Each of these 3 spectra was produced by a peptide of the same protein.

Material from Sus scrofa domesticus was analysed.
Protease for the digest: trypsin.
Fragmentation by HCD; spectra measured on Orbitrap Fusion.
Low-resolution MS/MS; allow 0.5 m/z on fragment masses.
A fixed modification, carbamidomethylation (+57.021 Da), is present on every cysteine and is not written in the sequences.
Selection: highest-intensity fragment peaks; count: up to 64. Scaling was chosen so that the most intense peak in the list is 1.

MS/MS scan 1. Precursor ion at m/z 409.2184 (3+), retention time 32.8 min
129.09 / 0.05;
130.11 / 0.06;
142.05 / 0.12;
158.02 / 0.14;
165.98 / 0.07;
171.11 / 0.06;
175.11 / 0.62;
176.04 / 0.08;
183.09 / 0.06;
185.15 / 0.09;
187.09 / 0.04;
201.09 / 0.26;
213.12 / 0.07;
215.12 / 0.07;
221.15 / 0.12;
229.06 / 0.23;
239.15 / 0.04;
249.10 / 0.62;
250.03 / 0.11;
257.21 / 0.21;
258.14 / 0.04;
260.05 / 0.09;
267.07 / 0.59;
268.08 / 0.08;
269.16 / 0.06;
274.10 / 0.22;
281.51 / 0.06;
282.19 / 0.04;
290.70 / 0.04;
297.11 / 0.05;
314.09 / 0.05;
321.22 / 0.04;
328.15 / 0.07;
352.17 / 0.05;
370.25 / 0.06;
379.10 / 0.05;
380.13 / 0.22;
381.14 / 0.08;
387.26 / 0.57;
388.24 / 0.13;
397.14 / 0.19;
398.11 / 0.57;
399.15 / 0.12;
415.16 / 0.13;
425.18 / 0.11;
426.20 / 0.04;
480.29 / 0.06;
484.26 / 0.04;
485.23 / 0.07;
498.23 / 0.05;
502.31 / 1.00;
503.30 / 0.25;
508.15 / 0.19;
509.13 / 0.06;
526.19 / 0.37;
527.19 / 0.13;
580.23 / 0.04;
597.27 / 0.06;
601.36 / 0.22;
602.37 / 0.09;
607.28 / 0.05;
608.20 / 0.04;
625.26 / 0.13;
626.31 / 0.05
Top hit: EHMQVVDLVR
How sure: very high, 99%
Interpreted peaks:
129.09 / 0.05 [?];
130.11 / 0.06 [?];
142.05 / 0.12 [?];
158.02 / 0.14 [?];
165.98 / 0.07 [?];
171.11 / 0.06 [?];
175.11 / 0.62 [y_1];
176.04 / 0.08 [?];
183.09 / 0.06 [?];
185.15 / 0.09 [?];
187.09 / 0.04 [?];
201.09 / 0.26 [?];
213.12 / 0.07 [?];
215.12 / 0.07 [?];
221.15 / 0.12 [?];
229.06 / 0.23 [?];
239.15 / 0.04 [a_2];
249.10 / 0.62 [b_2-H2O];
250.03 / 0.11 [?];
257.21 / 0.21 [?];
258.14 / 0.04 [?];
260.05 / 0.09 [?];
267.07 / 0.59 [b_2];
268.08 / 0.08 [?];
269.16 / 0.06 [?];
274.10 / 0.22 [y_2];
281.51 / 0.06 [?];
282.19 / 0.04 [?];
290.70 / 0.04 [?];
297.11 / 0.05 [?];
314.09 / 0.05 [?];
321.22 / 0.04 [?];
328.15 / 0.07 [?];
352.17 / 0.05 [?];
370.25 / 0.06 [?];
379.10 / 0.05 [?];
380.13 / 0.22 [b_3-H2O];
381.14 / 0.08 [b_3-H2O isotope];
387.26 / 0.57 [y_3];
388.24 / 0.13 [y_3 isotope];
397.14 / 0.19 [?];
398.11 / 0.57 [b_3];
399.15 / 0.12 [b_3 isotope];
415.16 / 0.13 [?];
425.18 / 0.11 [?];
426.20 / 0.04 [?];
480.29 / 0.06 [y_8++];
484.26 / 0.04 [y_4-H2O];
485.23 / 0.07 [y_4-NH3];
498.23 / 0.05 [?];
502.31 / 1.00 [y_4];
503.30 / 0.25 [y_4 isotope];
508.15 / 0.19 [b_4-H2O];
509.13 / 0.06 [?];
526.19 / 0.37 [b_4];
527.19 / 0.13 [b_4 isotope];
580.23 / 0.04 [?];
597.27 / 0.06 [?];
601.36 / 0.22 [y_5];
602.37 / 0.09 [y_5 isotope];
607.28 / 0.05 [b_5-H2O];
608.20 / 0.04 [?];
625.26 / 0.13 [b_5];
626.31 / 0.05 [b_5 isotope]

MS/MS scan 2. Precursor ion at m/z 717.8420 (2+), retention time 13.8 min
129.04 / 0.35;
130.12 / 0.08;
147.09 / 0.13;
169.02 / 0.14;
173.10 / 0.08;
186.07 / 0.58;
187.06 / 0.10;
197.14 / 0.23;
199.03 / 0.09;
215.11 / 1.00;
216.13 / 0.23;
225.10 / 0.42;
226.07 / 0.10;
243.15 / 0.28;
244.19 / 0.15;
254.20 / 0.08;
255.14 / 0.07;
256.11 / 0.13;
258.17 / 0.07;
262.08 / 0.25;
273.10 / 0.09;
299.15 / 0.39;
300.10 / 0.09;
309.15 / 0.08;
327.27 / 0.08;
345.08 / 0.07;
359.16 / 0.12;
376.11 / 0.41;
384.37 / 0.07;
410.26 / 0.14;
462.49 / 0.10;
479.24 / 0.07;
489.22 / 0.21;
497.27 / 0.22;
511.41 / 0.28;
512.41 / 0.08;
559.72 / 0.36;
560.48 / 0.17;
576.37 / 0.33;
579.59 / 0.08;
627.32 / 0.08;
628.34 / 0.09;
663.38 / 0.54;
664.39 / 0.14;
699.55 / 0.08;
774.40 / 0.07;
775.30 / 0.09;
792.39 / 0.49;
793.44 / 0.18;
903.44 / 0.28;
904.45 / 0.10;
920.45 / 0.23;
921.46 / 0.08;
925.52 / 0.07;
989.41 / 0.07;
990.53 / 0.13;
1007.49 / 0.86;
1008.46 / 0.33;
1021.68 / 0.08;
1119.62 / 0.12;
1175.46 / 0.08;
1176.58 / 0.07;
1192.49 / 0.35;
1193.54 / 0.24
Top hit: ELGQSQESSLNDK
How sure: very high, 99%
Interpreted peaks:
129.04 / 0.35 [y_1-H2O];
130.12 / 0.08 [?];
147.09 / 0.13 [y_1];
169.02 / 0.14 [?];
173.10 / 0.08 [?];
186.07 / 0.58 [?];
187.06 / 0.10 [?];
197.14 / 0.23 [?];
199.03 / 0.09 [?];
215.11 / 1.00 [a_2];
216.13 / 0.23 [?];
225.10 / 0.42 [b_2-H2O];
226.07 / 0.10 [?];
243.15 / 0.28 [b_2];
244.19 / 0.15 [?];
254.20 / 0.08 [?];
255.14 / 0.07 [?];
256.11 / 0.13 [?];
258.17 / 0.07 [?];
262.08 / 0.25 [y_2];
273.10 / 0.09 [?];
299.15 / 0.39 [?];
300.10 / 0.09 [?];
309.15 / 0.08 [?];
327.27 / 0.08 [?];
345.08 / 0.07 [?];
359.16 / 0.12 [y_3-NH3];
376.11 / 0.41 [y_3];
384.37 / 0.07 [?];
410.26 / 0.14 [b_4-H2O];
462.49 / 0.10 [?];
479.24 / 0.07 [?];
489.22 / 0.21 [y_4];
497.27 / 0.22 [b_5-H2O];
511.41 / 0.28 [?];
512.41 / 0.08 [?];
559.72 / 0.36 [?];
560.48 / 0.17 [?];
576.37 / 0.33 [y_5];
579.59 / 0.08 [?];
627.32 / 0.08 [?];
628.34 / 0.09 [?];
663.38 / 0.54 [y_6];
664.39 / 0.14 [y_6 isotope];
699.55 / 0.08 [?];
774.40 / 0.07 [y_7-H2O];
775.30 / 0.09 [?];
792.39 / 0.49 [y_7];
793.44 / 0.18 [y_7 isotope];
903.44 / 0.28 [y_8-NH3];
904.45 / 0.10 [y_8-NH3 isotope];
920.45 / 0.23 [y_8];
921.46 / 0.08 [y_8 isotope];
925.52 / 0.07 [?];
989.41 / 0.07 [y_9-H2O];
990.53 / 0.13 [?];
1007.49 / 0.86 [y_9];
1008.46 / 0.33 [y_9 isotope];
1021.68 / 0.08 [?];
1119.62 / 0.12 [?];
1175.46 / 0.08 [?];
1176.58 / 0.07 [?];
1192.49 / 0.35 [y_11];
1193.54 / 0.24 [y_11 isotope]

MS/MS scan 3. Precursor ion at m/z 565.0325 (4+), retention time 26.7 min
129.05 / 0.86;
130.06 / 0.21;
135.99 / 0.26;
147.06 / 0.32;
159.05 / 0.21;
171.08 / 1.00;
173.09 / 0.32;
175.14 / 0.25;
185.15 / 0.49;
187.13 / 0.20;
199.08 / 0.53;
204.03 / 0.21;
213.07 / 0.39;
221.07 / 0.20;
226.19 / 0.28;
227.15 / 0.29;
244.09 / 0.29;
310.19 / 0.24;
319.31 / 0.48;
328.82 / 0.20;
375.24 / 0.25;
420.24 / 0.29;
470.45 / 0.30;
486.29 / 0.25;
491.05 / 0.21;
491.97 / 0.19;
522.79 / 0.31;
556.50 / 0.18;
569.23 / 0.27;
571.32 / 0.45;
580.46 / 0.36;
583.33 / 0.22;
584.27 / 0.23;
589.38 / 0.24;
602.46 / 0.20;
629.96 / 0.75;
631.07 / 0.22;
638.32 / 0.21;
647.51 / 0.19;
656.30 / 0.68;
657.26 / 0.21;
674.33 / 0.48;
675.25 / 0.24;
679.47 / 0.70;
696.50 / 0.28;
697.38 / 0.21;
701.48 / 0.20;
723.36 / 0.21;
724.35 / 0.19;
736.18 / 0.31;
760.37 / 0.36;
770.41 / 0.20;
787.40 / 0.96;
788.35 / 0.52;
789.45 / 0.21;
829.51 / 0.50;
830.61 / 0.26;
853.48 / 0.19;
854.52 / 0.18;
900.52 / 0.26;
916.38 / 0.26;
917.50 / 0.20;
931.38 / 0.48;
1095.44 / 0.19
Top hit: KGGDQTSLLVVDKETDNM(ox)YK
How sure: very high, 99%
Interpreted peaks:
129.05 / 0.86 [y_1-H2O];
130.06 / 0.21 [?];
135.99 / 0.26 [immonium Y];
147.06 / 0.32 [y_1];
159.05 / 0.21 [?];
171.08 / 1.00 [?];
173.09 / 0.32 [?];
175.14 / 0.25 [?];
185.15 / 0.49 [?];
187.13 / 0.20 [?];
199.08 / 0.53 [?];
204.03 / 0.21 [?];
213.07 / 0.39 [?];
221.07 / 0.20 [?];
226.19 / 0.28 [b_3-NH3];
227.15 / 0.29 [?];
244.09 / 0.29 [?];
310.19 / 0.24 [y_2];
319.31 / 0.48 [?];
328.82 / 0.20 [?];
375.24 / 0.25 [?];
420.24 / 0.29 [?];
470.45 / 0.30 [?];
486.29 / 0.25 [b_5];
491.05 / 0.21 [?];
491.97 / 0.19 [?];
522.79 / 0.31 [y_8++ or y_13-H2O+++];
556.50 / 0.18 [?];
569.23 / 0.27 [b_6-H2O];
571.32 / 0.45 [y_4];
580.46 / 0.36 [y_9++];
583.33 / 0.22 [?];
584.27 / 0.23 [?];
589.38 / 0.24 [?];
602.46 / 0.20 [?];
629.96 / 0.75 [y_10++];
631.07 / 0.22 [?];
638.32 / 0.21 [?];
647.51 / 0.19 [?];
656.30 / 0.68 [b_7-H2O];
657.26 / 0.21 [b_7-H2O isotope];
674.33 / 0.48 [b_7];
675.25 / 0.24 [b_7 isotope];
679.47 / 0.70 [y_11++];
696.50 / 0.28 [?];
697.38 / 0.21 [?];
701.48 / 0.20 [?];
723.36 / 0.21 [?];
724.35 / 0.19 [?];
736.18 / 0.31 [b_14++ or y_12++];
760.37 / 0.36 [?];
770.41 / 0.20 [b_8-NH3 or y_6-NH3];
787.40 / 0.96 [y_6 or b_8];
788.35 / 0.52 [?];
789.45 / 0.21 [?];
829.51 / 0.50 [?];
830.61 / 0.26 [?];
853.48 / 0.19 [?];
854.52 / 0.18 [?];
900.52 / 0.26 [b_9];
916.38 / 0.26 [y_7];
917.50 / 0.20 [?];
931.38 / 0.48 [?];
1095.44 / 0.19 [?]

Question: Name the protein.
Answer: Na(+)/H(+) exchange regulatory cofactor NHE-RF3 (PDZK1, A0A4X1SL02).

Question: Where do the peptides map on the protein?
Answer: EHMQVVDLVR (84-93), ELGQSQESSLNDK (121-133), KGGDQTSLLVVDKETDNMYK (326-345).

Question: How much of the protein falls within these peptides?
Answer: Out of 533 residues, 43; that is 8%.